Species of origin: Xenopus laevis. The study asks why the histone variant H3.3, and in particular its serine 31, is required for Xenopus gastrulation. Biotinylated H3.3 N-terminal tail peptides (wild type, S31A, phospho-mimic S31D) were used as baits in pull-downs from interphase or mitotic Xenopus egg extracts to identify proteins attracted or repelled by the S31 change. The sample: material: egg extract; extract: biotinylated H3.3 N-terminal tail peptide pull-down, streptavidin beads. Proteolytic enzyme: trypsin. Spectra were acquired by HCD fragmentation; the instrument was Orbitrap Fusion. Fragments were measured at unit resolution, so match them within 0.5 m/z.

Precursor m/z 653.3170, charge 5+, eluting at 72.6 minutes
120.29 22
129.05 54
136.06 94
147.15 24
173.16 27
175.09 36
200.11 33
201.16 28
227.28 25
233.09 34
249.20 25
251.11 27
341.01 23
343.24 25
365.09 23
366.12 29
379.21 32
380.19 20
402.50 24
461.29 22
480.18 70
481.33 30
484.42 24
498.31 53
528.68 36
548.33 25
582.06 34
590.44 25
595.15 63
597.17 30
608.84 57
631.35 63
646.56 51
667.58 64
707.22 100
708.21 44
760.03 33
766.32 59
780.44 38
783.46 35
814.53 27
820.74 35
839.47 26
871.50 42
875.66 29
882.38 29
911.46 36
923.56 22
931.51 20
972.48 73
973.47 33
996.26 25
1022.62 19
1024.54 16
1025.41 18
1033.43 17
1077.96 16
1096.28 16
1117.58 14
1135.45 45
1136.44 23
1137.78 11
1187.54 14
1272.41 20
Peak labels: 175.09 y(1), 379.21 y(3), 480.18 y(4), 595.15 y(5), 871.50 y(7), 972.48 y(8), 1135.45 y(9), 1272.41 y(10), 766.32 y(19)^3+, 820.74 y(20)^3+, 365.09 b(3), 707.22 b(6), 402.50 b(7)^2+, 484.42 b(8)^2+, 996.26 b(17)^2+, 1025.41 y(17)-H2O^2+, 461.29 b(4)-NH3, 1187.54 b(20)-H2O^2+, 200.11 a(2), 136.06 Y immonium, 481.33 y(4) iso1, 973.47 y(8) iso1, 1136.44 y(9) iso1
Possible sequences:
- NIHLDNPYDINRAPDELHYTYLDTFGR	confident
Modified residues: none; Chemical formula: C146H212N40O46; Error: +0.2 ppm; Protein's organism: Xenopus laevis; Neutral mass: 3261.549 Da; Stretches of unproven order: N1-H3, L4-N6, D9-L17, Y21-L22, F25-G26